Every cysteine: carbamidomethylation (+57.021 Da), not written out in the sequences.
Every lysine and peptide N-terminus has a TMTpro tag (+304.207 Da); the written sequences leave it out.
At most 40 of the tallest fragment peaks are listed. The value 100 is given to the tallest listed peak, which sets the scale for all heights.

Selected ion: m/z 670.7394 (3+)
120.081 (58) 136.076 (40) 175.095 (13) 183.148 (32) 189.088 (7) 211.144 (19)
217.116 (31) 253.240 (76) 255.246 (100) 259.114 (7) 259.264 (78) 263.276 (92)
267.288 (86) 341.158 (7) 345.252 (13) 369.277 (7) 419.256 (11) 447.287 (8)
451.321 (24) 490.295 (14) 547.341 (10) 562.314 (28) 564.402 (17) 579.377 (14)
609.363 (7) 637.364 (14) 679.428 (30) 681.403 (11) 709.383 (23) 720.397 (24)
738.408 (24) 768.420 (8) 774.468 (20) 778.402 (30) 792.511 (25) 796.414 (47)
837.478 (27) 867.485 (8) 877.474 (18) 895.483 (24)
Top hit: AADFSVPLIIDIK
Match confidence: 99%
Next best: none in contention
PTMs: only the fixed ones | Molecular formula: C82[13C]14H158N16[15N]4O25 | Monoisotopic mass: 2009.2058 Da | Error: -4.7 ppm | Bond coverage: 9 of 12 | Stretches of unproven order: A1-A2, P7-I9
Annotation:
  451.321 y1
  564.402 y2
  679.428 y3
  792.511 y4
  447.287 b2
  562.314 b3
  709.383 b4
  796.414 b5
  895.483 b6
  778.402 b5-18
  877.474 b6-18
  768.420 a5
  867.485 a6
  120.081 imm F

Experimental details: The sample originates from Cricetulus griseus. Sample details: run type: fraction series; strain: CHO-K1 GS; material: cells; extract: tryptic peptides, high pH reversed-phase fraction; fraction: fraction 3. The protease used was trypsin. The measurements were made on timsTOF Pro.